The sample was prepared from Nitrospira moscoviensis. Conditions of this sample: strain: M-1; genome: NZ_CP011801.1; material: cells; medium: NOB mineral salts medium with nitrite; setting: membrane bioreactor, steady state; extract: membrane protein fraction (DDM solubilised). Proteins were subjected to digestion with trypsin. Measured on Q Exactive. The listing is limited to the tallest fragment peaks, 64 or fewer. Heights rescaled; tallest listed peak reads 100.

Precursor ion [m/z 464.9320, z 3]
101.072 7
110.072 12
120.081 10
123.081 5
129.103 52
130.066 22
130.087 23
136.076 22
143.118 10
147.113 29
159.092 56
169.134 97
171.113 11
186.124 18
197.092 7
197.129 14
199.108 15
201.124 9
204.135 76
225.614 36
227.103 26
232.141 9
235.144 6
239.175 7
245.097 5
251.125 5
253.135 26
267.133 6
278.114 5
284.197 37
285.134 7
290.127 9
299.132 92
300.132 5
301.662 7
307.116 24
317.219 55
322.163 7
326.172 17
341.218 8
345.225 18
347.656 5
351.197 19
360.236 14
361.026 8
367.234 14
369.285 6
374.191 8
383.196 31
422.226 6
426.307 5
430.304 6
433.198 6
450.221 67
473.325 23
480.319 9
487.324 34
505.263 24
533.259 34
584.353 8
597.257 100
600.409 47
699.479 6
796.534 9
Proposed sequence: [+27.9949]-HRAGM[+15.9949]PVLGILGK (85%)
Monoisotopic mass: 1391.7707 Da
Explained intensity: 67%
Cleavages seen: 10 of 12
Order taken from the database: H1-R2, A3-G4
Explained peaks:
597.257,b5
169.134,int PV-CO
299.132,b5^2+
204.135,y2
450.221,b4
317.219,y3
129.103,y1-H2O
600.409,y6
284.197,int LGI
225.614,b4^2+
487.324,y5
533.259,b5-CH4SO
147.113,y1
130.087,y1-NH3
186.124,y2-H2O
367.234,int PVLG
197.129,int PV
110.072,immonium H
171.113,int LG
143.118,int LG-CO
480.319,int PVLGI
290.127,b5-H2O^2+
796.534,y8
341.218,int GILG
322.163,b2
422.226,a4
699.479,y7
430.304,y4
433.198,b4-NH3
347.656,b6^2+
245.097,int M[+15.9949]P